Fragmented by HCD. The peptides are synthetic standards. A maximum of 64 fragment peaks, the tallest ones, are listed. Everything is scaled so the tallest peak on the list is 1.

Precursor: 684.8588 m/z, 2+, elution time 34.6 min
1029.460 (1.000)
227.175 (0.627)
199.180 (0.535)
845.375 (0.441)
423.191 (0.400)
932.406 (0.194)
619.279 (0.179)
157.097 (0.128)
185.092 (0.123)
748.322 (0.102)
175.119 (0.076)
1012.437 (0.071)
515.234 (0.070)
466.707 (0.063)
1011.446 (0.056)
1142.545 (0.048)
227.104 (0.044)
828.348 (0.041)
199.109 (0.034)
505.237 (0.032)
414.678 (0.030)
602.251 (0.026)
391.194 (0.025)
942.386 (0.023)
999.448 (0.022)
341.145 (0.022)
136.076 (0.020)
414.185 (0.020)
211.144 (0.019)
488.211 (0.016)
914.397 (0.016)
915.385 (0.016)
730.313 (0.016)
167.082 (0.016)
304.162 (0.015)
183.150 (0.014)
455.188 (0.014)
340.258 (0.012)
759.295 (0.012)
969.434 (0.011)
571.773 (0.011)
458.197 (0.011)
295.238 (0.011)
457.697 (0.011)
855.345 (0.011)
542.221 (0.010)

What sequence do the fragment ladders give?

The precursor is at m/z 684.8588, its charge is 2+, and its neutral mass is 1367.703 Da.

y fragments, read from the C-terminus, starting with one water and one proton (19.018):
y1 175.119: +156.101 = R
y2 304.162: +129.043 = E
y3 391.194: +87.032 = S
y4 505.237: +114.043 = N
y5 619.279: +114.042 = N
y6 748.322: +129.043 = E
y7 845.375: +97.053 = P
y8 932.406: +87.031 = S
y9 1029.460: +97.054 = P
y10 1142.545: +113.085 = L/I
Delta mass, final y ion to intact peptide (MH+): 226.17 = tentatively L/I + L/I

The b-ion series, read from the N-terminus, with a start of 1.007 (one proton):
b2 227.175: +226.168 = tentatively L/I + L/I
b3 340.258: +113.083 = L/I

Putting the steps together: <gap 226.168>LPSPENNSER. This is not a full sequence. L stands for leucine or isoleucine, which have the same mass.

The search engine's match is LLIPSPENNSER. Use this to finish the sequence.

The gap of 226.168 is LL, calculated 226.168.
Total: 1367.704 Da calculated, 1367.703 Da from the precursor.

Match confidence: firm
Matched peaks: 157.097 internal PS-28; 167.082 internal PS-18; 175.119 y1; 183.150 internal IP-28; 185.092 internal PS; 199.109 internal PE-28; 199.180 a2; 211.144 internal IP; 227.104 internal PE; 227.175 b2; 304.162 y2; 340.258 b3; 341.145 internal PEN; 391.194 y3; 414.185 y7-18(2+); 414.678 y7-17(2+); 423.191 y7(2+); 455.188 internal PENN; 457.697 y8-18(2+); 458.197 y8-17(2+); 466.707 y8(2+); 488.211 y4-17; 505.237 y4; 515.234 y9(2+); 542.221 internal PENNS; 571.773 y10(2+); 602.251 y5-17; 619.279 y5; 730.313 y6-18; 748.322 y6; 828.348 y7-17; 845.375 y7; 914.397 y8-18; 915.385 y8-17; 932.406 y8; 1011.446 y9-18; 1012.437 y9-17; 1029.460 y9; 1142.545 y10